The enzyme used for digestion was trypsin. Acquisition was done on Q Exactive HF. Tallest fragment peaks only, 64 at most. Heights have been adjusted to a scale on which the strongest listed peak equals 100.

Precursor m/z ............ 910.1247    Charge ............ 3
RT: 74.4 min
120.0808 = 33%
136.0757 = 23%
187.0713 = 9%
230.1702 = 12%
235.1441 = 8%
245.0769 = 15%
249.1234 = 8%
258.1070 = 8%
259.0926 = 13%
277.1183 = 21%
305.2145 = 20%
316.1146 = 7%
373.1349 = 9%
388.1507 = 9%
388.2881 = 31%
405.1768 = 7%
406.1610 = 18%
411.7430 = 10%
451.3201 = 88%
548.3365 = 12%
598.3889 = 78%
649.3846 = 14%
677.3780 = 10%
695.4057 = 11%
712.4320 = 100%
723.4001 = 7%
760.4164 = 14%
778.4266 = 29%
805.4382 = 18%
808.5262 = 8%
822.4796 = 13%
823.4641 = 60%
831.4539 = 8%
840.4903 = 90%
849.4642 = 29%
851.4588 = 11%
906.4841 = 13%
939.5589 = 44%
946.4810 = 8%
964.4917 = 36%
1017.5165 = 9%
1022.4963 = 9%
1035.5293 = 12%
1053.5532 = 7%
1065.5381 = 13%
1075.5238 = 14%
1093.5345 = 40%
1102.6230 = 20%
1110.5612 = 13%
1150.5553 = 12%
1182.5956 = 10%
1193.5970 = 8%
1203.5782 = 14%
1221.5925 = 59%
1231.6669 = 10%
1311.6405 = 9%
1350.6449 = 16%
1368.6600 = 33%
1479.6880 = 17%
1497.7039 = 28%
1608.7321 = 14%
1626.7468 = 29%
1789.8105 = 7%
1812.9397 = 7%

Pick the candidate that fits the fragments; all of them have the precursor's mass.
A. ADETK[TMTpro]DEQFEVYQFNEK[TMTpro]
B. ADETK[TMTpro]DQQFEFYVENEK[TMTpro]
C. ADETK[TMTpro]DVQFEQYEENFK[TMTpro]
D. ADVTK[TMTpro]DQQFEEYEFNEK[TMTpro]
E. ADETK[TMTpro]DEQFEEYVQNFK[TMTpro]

Answer: E

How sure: almost certain
Fragment ions: [(712.4320, "y3"), (840.4903, "y4"), (451.3201, "y1"), (598.3889, "y2"), (823.4641, "y4-NH3"), (1221.5925, "b8"), (939.5589, "y5"), (1093.5345, "b7"), (964.4917, "b6"), (120.0808, "Imm-F"), (1368.6600, "b9"), (778.4266, "DETK[TMTpro] internal"), (849.4642, "b5"), (1626.7468, "b11"), (1497.7039, "b10"), (136.0757, "Imm-Y"), (277.1183, "FE internal"), (305.2145, "tag ion"), (1102.6230, "y6"), (406.1610, "FEE internal"), (805.4382, "K[TMTpro]DEQ internal"), (1479.6880, "b10-H2O"), (1350.6449, "b9-H2O"), (245.0769, "DE internal"), (1608.7321, "b11-H2O"), (1075.5238, "b7-H2O"), (1203.5782, "b8-H2O"), (649.3846, "TK[TMTpro]D internal"), (259.0926, "EE internal"), (1065.5381, "a7"), (822.4796, "y4-H2O"), (548.3365, "K[TMTpro]D internal"), (695.4057, "y3-NH3"), (677.3780, "K[TMTpro]DE internal"), (1231.6669, "y7"), (373.1349, "DEQ internal"), (187.0713, "b2"), (388.1507, "FEE-H2O internal"), (258.1070, "EQ internal"), (831.4539, "b5-H2O"), (1193.5970, "a8"), (249.1234, "FE-CO internal"), (946.4810, "b6-H2O"), (316.1146, "b3"), (1789.8105, "b12"), (405.1768, "EQF internal")]